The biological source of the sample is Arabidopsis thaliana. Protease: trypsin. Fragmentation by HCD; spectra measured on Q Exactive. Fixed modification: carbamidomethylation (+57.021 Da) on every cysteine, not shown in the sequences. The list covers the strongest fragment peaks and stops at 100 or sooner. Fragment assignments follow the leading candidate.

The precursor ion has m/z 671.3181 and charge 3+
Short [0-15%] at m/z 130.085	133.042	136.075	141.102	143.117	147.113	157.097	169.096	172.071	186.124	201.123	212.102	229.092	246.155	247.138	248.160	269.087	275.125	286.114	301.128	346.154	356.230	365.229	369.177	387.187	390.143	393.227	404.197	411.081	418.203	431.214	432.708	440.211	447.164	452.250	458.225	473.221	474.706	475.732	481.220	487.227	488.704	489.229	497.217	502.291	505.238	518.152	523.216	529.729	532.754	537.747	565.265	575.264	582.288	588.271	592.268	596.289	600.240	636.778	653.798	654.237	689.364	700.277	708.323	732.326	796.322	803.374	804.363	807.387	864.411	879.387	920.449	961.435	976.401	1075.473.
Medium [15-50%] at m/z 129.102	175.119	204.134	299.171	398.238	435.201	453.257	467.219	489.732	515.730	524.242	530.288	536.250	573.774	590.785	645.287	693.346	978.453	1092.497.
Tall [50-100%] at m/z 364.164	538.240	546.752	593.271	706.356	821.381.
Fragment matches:
- y8, 821.381
- y6, 593.271
- y3, 364.164
- b10 2+, 546.752
- b10-NH3 2+, 538.240
- y7, 706.356
- b9 2+, 489.732
- y4, 435.201
- b5, 530.288
- y5, 536.250
- b9, 978.453
- a2, 129.102
- y2, 204.134
- b6, 693.346
- b12-NH3 2+, 645.287
- b10, 1092.497
- y6-H2O, 575.264
- y2-H2O, 186.124
- y9, 920.449
- b7, 807.387
- y8-H2O, 803.374
- b4, 393.227
- b9-NH3 2+, 481.220
- HH internal, 275.125
- b10-NH3, 1075.473
- immonium Y, 136.075
- b12 2+, 653.798
- a5, 502.291
- y3-H2O, 346.154
- b7 2+, 404.197
- y1, 147.113
- b11 2+, 596.289
- b10-H2O 2+, 537.747
- b2, 157.097
- b8, 864.411
- NN internal, 229.092
- b8 2+, 432.708
- immonium C(cam), 133.042
- y1-NH3, 130.085
- a4, 365.229
- NG internal, 172.071
- GTAC internal, 390.143
- NGN internal, 286.114
- DLGT internal, 387.187
- GVHH internal, 431.214
- b9-NH3, 961.435
- HY internal, 301.128
Best hit: VGVHHYNGNNVDLGTACGK
Probability: 99%
Modifications: only the fixed ones
Formula: C84H130N28O28S
Calculated monoisotopic mass: 2010.9330 Da
Mass error: -0.3 ppm
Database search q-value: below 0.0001
Neutral mass: 2010.932 Da